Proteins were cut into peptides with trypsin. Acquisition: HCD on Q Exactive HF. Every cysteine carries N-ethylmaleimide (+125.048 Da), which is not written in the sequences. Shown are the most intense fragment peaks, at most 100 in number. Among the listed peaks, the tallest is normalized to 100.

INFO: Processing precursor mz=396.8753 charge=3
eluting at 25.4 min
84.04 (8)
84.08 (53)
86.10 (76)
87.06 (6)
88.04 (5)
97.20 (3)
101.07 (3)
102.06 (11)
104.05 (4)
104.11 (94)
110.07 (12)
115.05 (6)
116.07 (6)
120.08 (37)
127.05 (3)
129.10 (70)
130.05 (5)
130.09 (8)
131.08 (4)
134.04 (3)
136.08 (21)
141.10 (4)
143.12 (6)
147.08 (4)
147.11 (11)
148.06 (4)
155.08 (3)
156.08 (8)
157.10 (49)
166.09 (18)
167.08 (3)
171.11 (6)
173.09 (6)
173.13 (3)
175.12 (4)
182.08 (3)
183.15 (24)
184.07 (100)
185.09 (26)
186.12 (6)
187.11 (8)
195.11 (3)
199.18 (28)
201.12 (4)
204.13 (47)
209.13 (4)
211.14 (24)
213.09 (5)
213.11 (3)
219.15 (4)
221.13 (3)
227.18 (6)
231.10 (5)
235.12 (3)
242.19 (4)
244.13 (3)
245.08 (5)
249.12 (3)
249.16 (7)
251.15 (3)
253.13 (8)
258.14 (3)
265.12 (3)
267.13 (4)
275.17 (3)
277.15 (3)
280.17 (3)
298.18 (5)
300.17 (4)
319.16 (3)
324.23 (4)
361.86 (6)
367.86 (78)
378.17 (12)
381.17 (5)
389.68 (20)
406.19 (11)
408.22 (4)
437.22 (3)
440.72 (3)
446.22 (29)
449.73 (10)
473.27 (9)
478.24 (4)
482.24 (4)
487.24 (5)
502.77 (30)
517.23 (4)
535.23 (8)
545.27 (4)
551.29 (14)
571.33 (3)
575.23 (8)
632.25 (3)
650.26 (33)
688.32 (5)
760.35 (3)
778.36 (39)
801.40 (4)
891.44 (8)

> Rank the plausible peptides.
1. SPLIKDESDGK - 99%

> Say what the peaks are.
84.04 immonium E-H2O
84.08 immonium K-NH3
86.10 immonium L/I
88.04 immonium D
102.06 immonium E
129.10 y_1-H2O
130.09 y_1-NH3
147.11 y_1
157.10 a_2
167.08 b_2-H2O
185.09 b_2
186.12 y_2-H2O
187.11 y_2-NH3
204.13 y_2
280.17 b_3-H2O
298.18 b_3
319.16 y_3
324.23 internal PLI
367.86 y_10³⁺
381.17 y_7-NH3²⁺
389.68 y_7²⁺
406.19 y_4
437.22 y_8-H2O²⁺
446.22 y_8²⁺
502.77 y_9²⁺
517.23 y_5-H2O
535.23 y_5
551.29 y_10²⁺
632.25 y_6-H2O
650.26 y_6
760.35 y_7-H2O
778.36 y_7
891.44 y_8